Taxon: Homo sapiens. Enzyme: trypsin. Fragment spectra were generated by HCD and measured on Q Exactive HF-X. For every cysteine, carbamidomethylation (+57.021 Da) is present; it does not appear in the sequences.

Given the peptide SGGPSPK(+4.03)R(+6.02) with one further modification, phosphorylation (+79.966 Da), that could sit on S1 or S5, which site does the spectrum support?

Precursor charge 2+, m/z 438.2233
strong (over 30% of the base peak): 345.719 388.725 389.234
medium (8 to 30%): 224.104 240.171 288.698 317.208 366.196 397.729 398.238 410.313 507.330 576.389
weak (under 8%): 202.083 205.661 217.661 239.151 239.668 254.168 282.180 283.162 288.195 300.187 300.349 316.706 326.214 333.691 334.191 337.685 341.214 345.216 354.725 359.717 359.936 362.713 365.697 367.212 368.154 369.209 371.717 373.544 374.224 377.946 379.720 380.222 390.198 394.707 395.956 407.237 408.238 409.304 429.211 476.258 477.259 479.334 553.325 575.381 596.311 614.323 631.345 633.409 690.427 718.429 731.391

The evidence from b3 at 202.083, y6++ at 366.196 and y7++ at 394.707 fits S5 and not S1. The modified site is S5, giving SGGPS(+79.97)PK(+4.03)R(+6.02).

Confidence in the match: near certain
Identified fragments: b3 (202.083), y4-H3PO4++ (240.171), y5-H3PO4++ (288.698), y6-H3PO4++ (317.208), y5++ (337.685), y7-H3PO4++ (345.719), y6++ (366.196), b5-H3PO4 (368.154), prec-H3PO4++ (389.234), y7++ (394.707), y3 (410.313), y4-H3PO4 (479.334), y5-H3PO4 (576.389), y6-H3PO4 (633.409), y7-H3PO4 (690.427), y6 (731.391)